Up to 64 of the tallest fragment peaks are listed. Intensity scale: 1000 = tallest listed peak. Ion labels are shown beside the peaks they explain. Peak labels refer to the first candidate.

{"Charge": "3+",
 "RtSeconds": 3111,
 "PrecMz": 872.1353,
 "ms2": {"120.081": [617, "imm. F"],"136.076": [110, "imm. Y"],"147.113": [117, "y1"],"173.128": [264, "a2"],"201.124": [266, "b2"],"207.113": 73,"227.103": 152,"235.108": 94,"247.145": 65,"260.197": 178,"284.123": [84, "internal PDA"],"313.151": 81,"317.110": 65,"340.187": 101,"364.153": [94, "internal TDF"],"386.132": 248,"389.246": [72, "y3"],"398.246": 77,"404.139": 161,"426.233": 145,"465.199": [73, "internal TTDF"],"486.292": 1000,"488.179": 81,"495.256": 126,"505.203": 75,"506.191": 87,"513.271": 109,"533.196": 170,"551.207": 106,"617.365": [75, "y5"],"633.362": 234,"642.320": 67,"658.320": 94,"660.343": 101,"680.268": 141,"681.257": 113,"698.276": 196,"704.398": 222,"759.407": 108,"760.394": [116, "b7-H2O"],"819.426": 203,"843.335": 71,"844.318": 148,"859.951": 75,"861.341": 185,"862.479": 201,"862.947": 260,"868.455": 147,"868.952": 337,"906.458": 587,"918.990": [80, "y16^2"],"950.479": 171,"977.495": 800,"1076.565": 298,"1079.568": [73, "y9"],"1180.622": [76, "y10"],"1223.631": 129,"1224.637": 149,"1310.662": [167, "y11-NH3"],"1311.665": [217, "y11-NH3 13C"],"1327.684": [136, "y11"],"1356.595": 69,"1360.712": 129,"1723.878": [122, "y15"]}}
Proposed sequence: SIITTDFLPDAIFTDAYILDNKK
Match confidence: highly likely
PTMs: none | Elemental formula: C121H188N26O38 | Calculated mass: 2613.3578 Da | Precursor error: +10.0 ppm | Backbone bonds with an ion: 9 of 22 | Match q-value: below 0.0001 | Source protein: DUF4268 domain-containing protein (Celly_0236, F0RH33) | Position in protein: 73-95 | Taxon: Cellulophaga lytica

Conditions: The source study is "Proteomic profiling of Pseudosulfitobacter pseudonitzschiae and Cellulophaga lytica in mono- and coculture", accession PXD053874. The study's record names Cellulophaga lytica and Pseudosulfitobacter pseudonitzschiae. Sample details: material: cells from agar colonies; medium: RMAR agar (1.2% agar). The digesting enzyme was trypsin. The measurements used Orbitrap Exploris 480 as the mass spectrometer and HCD for fragmentation.